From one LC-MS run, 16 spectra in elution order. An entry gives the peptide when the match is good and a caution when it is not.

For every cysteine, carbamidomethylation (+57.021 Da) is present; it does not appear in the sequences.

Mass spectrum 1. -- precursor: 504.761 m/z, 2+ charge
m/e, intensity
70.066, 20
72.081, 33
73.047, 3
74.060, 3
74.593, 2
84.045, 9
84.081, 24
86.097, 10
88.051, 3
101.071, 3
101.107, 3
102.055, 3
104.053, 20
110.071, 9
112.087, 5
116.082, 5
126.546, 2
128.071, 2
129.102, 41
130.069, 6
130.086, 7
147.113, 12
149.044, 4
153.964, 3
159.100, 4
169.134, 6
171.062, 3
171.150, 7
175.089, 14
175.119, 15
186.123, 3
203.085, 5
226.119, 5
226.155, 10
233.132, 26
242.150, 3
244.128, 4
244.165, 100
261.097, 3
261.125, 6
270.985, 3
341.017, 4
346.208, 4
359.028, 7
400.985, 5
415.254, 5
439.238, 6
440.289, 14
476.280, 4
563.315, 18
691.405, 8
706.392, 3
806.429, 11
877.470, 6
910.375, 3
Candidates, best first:
#1 MADKSTSLR | highly likely, 95%
Annotated peaks: y1 at 175.119; y4 at 476.280; y5 at 563.315; y6 at 691.405; y6 2+ at 346.208; y7 at 806.429; y8 at 877.470; y8 2+ at 439.238; b2 at 203.085; a2 at 175.089; T immonium at 74.060; K-NH3 immonium at 84.081; L/I immonium at 86.097; K immonium at 101.107; M immonium at 104.053; R-NH3 immonium at 112.087

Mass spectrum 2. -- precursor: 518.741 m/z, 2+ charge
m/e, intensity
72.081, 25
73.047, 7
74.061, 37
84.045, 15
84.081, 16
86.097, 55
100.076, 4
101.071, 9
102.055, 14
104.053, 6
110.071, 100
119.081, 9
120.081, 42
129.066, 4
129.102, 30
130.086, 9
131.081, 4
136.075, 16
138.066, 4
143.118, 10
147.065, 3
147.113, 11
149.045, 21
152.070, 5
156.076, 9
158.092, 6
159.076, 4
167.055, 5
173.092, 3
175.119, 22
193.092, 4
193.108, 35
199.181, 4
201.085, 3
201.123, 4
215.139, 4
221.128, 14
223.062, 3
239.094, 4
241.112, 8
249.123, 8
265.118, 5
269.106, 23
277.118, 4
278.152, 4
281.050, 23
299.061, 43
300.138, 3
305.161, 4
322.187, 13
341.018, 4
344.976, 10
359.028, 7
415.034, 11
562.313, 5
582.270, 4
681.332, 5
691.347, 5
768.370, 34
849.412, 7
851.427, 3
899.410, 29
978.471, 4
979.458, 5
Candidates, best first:
#1 HMSVMEFR | almost certain, 99%
Annotated peaks: y1 at 175.119; y2 at 322.187; y4 at 582.270; y5 at 681.332; y6 at 768.370; y7 at 899.410; b2 at 269.106; y1-NH3 at 158.092; y2-NH3 at 305.161; a2 at 241.112; V immonium at 72.081; E-H2O immonium at 84.045; E immonium at 102.055; M immonium at 104.053; H immonium at 110.071; F immonium at 120.081

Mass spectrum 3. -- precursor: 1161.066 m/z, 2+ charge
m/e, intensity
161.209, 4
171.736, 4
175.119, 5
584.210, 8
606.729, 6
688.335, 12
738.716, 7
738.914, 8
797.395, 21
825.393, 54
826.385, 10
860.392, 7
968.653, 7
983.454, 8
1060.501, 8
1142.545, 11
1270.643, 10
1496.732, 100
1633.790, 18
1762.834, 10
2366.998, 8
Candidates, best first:
#1 LKDAMEHPEKEEYANFTIR | highly likely, 90%
Annotated peaks: y1 at 175.119; y9 at 1142.545; y10 at 1270.643; y12 at 1496.732; y13 at 1633.790; y14 at 1762.834; b6 at 688.335; b7 at 825.393; a7 at 797.395

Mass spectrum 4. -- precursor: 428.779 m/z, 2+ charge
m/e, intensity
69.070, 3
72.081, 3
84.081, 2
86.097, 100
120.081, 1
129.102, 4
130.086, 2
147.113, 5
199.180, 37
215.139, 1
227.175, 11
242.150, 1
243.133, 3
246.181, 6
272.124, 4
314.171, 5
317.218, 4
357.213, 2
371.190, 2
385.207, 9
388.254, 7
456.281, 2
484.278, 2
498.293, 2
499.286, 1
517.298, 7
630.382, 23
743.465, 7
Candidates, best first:
#1 LLLEAK[+42.0106]K | almost certain, 98%
Annotated peaks: y1 at 147.113; y2 at 317.218; y3 at 388.254; y4 at 517.298; y5 at 630.382; y6 at 743.465; b2 at 227.175; y1-H2O at 129.102; y1-NH3 at 130.086; y4-H2O at 499.286; a2 at 199.180; internal LE-CO at 215.139; internal AK[+42.0106] at 242.150; internal LE at 243.133; internal LEA at 314.171; internal EAK[+42.0106] at 371.190; internal LEAK[+42.0106] at 484.278; K-NH3 immonium at 84.081; L/I immonium at 86.097

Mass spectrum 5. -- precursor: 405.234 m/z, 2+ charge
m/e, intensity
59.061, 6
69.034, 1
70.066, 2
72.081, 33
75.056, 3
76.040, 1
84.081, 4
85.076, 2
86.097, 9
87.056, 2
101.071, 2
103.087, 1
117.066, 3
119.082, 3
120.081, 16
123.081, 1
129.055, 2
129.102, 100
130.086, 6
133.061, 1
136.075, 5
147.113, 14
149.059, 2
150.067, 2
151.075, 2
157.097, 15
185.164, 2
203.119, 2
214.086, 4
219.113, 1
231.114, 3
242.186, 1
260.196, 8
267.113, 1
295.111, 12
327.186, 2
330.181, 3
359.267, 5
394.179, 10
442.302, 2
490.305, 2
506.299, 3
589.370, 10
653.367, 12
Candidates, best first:
#1 GVFM[+15.9949]VIK | highly likely, 85%
#2 another sequence or form | less likely, 15%
Annotated peaks: y1 at 147.113; y2 at 260.196; y3 at 359.267; y4 at 506.299; y5 at 653.367; y5 2+ at 327.186; b2 at 157.097; y1-NH3 at 130.086; y2-H2O at 242.186; y4-CH4SO at 442.302; y5-CH4SO at 589.370; a2 at 129.102; internal FM[+15.9949]-CO at 267.113; internal FM[+15.9949] at 295.111; internal VFM[+15.9949] at 394.179; V immonium at 72.081; K-NH3 immonium at 84.081; L/I immonium at 86.097; F immonium at 120.081

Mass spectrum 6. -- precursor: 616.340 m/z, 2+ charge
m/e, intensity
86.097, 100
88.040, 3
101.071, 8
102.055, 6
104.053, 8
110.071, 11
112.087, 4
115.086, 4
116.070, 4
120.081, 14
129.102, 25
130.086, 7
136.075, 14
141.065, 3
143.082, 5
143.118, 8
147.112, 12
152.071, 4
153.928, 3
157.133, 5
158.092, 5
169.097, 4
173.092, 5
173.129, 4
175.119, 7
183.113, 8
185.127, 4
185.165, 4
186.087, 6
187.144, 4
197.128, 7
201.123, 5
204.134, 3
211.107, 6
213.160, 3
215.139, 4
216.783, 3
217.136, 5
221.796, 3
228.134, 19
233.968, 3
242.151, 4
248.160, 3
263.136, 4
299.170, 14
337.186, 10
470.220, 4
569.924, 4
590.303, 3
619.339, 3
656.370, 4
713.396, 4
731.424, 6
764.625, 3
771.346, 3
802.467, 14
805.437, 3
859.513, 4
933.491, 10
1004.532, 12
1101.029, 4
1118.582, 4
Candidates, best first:
#1 INAMAIEQLTK | almost certain, 98%
Annotated peaks: y1 at 147.112; y2 at 248.160; y6 at 731.424; y7 at 802.467; y8 at 933.491; y9 at 1004.532; y10 at 1118.582; b2 at 228.134; b3 at 299.170; y1-H2O at 129.102; y1-NH3 at 130.086; b2-NH3 at 211.107; internal AI-CO at 157.133; internal NA-CO at 158.092; internal AI at 185.127; internal NA at 186.087; internal LT-CO at 187.144; internal LT-H2O at 197.128; internal LT at 215.139; internal QL at 242.151; L/I immonium at 86.097; Q immonium at 101.071; E immonium at 102.055; M immonium at 104.053

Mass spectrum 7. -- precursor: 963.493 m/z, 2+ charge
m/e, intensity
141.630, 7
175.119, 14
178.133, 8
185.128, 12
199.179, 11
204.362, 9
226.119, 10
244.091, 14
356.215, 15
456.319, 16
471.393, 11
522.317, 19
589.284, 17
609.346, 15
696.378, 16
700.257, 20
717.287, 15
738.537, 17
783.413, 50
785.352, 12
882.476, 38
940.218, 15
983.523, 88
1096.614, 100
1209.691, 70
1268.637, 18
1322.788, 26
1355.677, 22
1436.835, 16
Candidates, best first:
#1 MDNENLLLTVSSSPHIR | almost certain, 99%
Annotated peaks: y1 at 175.119; y4 at 522.317; y5 at 609.346; y6 at 696.378; y7 at 783.413; y8 at 882.476; y9 at 983.523; y10 at 1096.614; y11 at 1209.691; y12 at 1322.788; y13 at 1436.835; b6 at 717.287; b6-NH3 at 700.257; internal NE at 244.091

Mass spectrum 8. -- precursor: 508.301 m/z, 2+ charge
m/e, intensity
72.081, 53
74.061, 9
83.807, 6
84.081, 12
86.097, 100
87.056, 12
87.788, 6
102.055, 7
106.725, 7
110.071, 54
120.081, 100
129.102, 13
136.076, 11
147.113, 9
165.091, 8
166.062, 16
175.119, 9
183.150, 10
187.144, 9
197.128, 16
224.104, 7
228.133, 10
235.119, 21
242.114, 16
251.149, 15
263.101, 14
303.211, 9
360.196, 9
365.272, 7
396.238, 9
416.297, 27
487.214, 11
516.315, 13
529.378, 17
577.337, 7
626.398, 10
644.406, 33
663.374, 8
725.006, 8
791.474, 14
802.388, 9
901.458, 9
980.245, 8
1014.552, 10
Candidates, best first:
#1 [-17.0265]-QLFDILRK | highly likely, 95%
Annotated peaks: y1 at 147.113; y2 at 303.211; y3 at 416.297; y4 at 529.378; y5 at 644.406; y6 at 791.474; y6 2+ at 396.238; b4 at 487.214; y1-H2O at 129.102; y5-H2O at 626.398; a2 at 197.128; internal FD at 263.101; K-NH3 immonium at 84.081; L/I immonium at 86.097; F immonium at 120.081

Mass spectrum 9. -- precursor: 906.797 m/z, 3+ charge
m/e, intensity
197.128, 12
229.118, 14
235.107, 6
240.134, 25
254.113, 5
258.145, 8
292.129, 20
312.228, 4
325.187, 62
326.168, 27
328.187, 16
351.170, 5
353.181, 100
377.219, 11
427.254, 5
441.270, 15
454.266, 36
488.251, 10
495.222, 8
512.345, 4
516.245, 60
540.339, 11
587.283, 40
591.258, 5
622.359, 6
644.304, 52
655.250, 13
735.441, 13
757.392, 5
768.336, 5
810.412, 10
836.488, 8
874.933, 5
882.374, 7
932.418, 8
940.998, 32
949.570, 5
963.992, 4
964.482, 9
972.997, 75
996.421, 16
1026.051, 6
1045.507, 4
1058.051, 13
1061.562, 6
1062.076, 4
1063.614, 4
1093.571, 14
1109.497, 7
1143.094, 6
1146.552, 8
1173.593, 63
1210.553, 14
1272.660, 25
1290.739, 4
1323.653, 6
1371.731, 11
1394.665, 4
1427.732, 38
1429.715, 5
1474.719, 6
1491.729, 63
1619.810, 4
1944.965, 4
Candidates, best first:
#1 QAAVYAGIPVEKPALTLNNLCGSGM[+15.9949]K | highly likely, 90%
Annotated peaks: y3 at 351.170; y5 at 495.222; y6 at 655.250; y7 at 768.336; y8 at 882.374; y9 at 996.421; y10 at 1109.497; y11 at 1210.553; y12 at 1323.653; y13 at 1394.665; y14 at 1491.729; y15 at 1619.810; y15 2+ at 810.412; y16 2+ at 874.933; y18 at 1944.965; y18 2+ at 972.997; y20 2+ at 1058.051; y21 2+ at 1093.571; y6-CH4SO at 591.258; y9-CH4SO at 932.418; y10-CH4SO at 1045.507; y11-CH4SO at 1146.552; y14-CH4SO at 1427.732; y14-NH3 at 1474.719; y18-CH4SO 2+ at 940.998; y18-H2O 2+ at 963.992; y18-NH3 2+ at 964.482; y20-CH4SO 2+ at 1026.051; y21-CH4SO 2+ at 1061.562; b3-NH3 at 254.113; b4-NH3 at 353.181; b5-NH3 at 516.245; b6-NH3 at 587.283; b7-NH3 at 644.304; b8-NH3 at 757.392; internal PV at 197.128; internal VE at 229.118; internal YA at 235.107; internal EK-H2O at 240.134; internal EK at 258.145; internal YAG at 292.129; internal PVE at 326.168; internal PVEK at 454.266; internal PVEKPA at 622.359

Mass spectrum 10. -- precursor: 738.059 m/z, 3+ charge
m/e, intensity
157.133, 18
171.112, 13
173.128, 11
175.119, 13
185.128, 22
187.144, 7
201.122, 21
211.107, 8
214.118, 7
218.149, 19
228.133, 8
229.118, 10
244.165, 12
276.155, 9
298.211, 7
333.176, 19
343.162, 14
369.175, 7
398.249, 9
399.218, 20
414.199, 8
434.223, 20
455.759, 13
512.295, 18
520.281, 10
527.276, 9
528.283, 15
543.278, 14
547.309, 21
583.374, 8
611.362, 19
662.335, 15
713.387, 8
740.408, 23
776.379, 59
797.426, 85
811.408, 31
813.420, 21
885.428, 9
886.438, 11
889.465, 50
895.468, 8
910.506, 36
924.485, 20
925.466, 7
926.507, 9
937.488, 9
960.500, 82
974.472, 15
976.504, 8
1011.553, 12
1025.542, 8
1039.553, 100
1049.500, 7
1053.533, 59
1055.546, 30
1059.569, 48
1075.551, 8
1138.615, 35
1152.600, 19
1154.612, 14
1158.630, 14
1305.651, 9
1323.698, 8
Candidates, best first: unidentified

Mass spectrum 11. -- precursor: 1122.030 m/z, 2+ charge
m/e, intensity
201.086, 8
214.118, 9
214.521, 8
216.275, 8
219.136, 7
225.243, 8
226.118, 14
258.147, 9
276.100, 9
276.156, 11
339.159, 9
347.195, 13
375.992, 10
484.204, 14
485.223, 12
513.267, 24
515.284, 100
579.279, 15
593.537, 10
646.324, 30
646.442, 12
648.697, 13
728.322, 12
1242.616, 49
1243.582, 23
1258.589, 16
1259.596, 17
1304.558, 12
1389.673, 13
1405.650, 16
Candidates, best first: unknown

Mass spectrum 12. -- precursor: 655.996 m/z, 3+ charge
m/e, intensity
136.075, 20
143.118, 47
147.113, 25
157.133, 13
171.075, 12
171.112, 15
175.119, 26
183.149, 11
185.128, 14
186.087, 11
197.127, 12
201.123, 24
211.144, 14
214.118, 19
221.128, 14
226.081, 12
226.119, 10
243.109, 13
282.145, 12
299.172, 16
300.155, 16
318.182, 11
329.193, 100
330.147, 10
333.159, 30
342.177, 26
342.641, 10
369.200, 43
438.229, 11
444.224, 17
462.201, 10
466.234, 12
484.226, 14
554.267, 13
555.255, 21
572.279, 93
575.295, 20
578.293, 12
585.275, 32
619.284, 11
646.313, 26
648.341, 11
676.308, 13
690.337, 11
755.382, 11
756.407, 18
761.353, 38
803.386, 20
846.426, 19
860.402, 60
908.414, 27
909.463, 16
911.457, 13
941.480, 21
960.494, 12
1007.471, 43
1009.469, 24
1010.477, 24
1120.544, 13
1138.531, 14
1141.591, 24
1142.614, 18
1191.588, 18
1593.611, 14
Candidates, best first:
#1 VGPGAM[+15.9949]FVAIFGFATDGHR | almost certain, 98%
Annotated peaks: y1 at 175.119; y3 at 369.200; y4 at 484.226; y5 at 585.275; y7 at 803.386; y8 at 860.402; y9 at 1007.471; y10 at 1120.544; y11 at 1191.588; b7 at 676.308; b9 at 846.426; b10-H2O at 941.480; internal PGA at 226.119; internal FVA at 318.182

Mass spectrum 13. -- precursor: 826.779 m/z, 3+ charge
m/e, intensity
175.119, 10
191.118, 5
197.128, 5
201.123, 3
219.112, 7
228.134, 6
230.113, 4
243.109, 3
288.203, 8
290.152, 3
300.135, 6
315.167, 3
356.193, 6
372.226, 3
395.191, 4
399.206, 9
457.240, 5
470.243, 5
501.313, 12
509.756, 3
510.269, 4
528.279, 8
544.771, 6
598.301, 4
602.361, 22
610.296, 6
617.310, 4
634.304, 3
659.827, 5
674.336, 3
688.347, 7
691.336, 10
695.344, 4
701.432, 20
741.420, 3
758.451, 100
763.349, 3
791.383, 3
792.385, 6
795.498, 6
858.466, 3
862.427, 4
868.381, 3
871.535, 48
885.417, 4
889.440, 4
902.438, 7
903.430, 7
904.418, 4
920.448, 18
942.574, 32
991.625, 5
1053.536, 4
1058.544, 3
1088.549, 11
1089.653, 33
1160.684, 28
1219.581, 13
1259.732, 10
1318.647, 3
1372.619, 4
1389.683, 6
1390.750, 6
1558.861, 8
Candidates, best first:
#1 LNQTAYTQPAMVAFAIGVTNVLR | almost certain, 99%
Annotated peaks: y1 at 175.119; y2 at 288.203; y4 at 501.313; y5 at 602.361; y6 at 701.432; y7 at 758.451; y8 at 871.535; y9 at 942.574; y10 at 1089.653; y11 at 1160.684; y15 at 1558.861; b2 at 228.134; b3 at 356.193; b4 at 457.240; b5 at 528.279; b6 at 691.336; b7 at 792.385; b8 at 920.448; b11 at 1219.581; b12 at 1318.647; b13 at 1389.683; y7-NH3 at 741.420; b5-H2O at 510.269; b8-H2O at 902.438; b8-NH3 at 903.430; internal AF-CO at 191.118; internal VT at 201.123; internal AF at 219.112; internal QT at 230.113; internal NQ at 243.109; internal AFA at 290.152; internal PAM at 300.135; internal VTN at 315.167; internal PAMV at 399.206; internal PAMVA at 470.243; internal PAMVAF at 617.310

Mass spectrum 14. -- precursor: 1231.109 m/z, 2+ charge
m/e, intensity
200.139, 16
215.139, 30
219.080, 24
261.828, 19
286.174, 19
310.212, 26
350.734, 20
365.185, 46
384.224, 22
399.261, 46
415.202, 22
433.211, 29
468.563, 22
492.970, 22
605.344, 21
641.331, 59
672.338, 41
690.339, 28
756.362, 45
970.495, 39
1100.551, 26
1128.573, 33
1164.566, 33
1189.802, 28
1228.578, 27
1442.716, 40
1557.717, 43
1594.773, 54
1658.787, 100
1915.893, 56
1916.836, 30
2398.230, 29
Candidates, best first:
#1 ITIAM[+15.9949]GSITDTIEETIDYLM[+15.9949]AK | almost certain, 99%
Annotated peaks: y3 at 365.185; y5 at 641.331; y6 at 756.362; y8 at 970.495; y10 at 1228.578; y12 at 1442.716; y13 at 1557.717; y14 at 1658.787; y17 at 1915.893; b2 at 215.139; b4 at 399.261; b7 at 690.339; y2-H2O at 200.139; b3-H2O at 310.212; b7-H2O at 672.338; internal AM[+15.9949] at 219.080; internal TIA at 286.174; internal TIAM[+15.9949] at 433.211

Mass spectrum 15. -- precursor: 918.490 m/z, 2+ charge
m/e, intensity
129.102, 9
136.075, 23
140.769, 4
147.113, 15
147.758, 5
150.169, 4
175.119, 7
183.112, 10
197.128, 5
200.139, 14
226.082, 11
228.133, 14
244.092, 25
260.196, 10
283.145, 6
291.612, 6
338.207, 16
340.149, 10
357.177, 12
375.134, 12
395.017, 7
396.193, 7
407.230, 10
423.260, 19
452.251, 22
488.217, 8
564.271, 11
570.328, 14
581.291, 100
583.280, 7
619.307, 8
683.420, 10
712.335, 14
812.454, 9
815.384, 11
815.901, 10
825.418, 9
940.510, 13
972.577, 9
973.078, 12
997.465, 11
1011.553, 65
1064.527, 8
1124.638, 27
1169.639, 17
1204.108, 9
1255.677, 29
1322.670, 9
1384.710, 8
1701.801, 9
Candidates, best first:
#1 [-17.0265]-QLLNEMIAQELFYLK | almost certain, 99%
Annotated peaks: y1 at 147.113; y2 at 260.196; y3 at 423.260; y4 at 570.328; y5 at 683.420; y6 at 812.454; y7 at 940.510; y8 at 1011.553; y9 at 1124.638; y10 at 1255.677; y11 at 1384.710; b3 at 338.207; b4 at 452.251; b5 at 581.291; b6 at 712.335; b7 at 825.418; y1-H2O at 129.102; b5-NH3 at 564.271; a2 at 197.128; internal LN-CO at 200.139; internal NE-H2O at 226.082; internal LN at 228.133; internal NE at 244.092; internal LNE at 357.177; internal NEM at 375.134; internal LNEM at 488.217; Y immonium at 136.075

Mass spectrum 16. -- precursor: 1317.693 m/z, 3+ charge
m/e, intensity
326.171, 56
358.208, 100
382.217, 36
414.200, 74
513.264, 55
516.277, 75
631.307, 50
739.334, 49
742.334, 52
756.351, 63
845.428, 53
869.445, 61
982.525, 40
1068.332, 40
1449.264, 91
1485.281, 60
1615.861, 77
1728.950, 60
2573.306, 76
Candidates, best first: none found

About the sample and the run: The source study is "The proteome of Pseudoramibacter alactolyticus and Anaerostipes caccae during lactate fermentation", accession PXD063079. Species in the dataset: Anaerostipes caccae and Pseudoramibacter alactolyticus. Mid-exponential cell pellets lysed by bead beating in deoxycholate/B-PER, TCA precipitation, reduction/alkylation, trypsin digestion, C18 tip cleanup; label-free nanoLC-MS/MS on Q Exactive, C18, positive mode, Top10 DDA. Experimental condition: material: cells; time: mid-exponential phase. Digestion enzyme: trypsin. Which instrument and fragmentation? Q Exactive and HCD.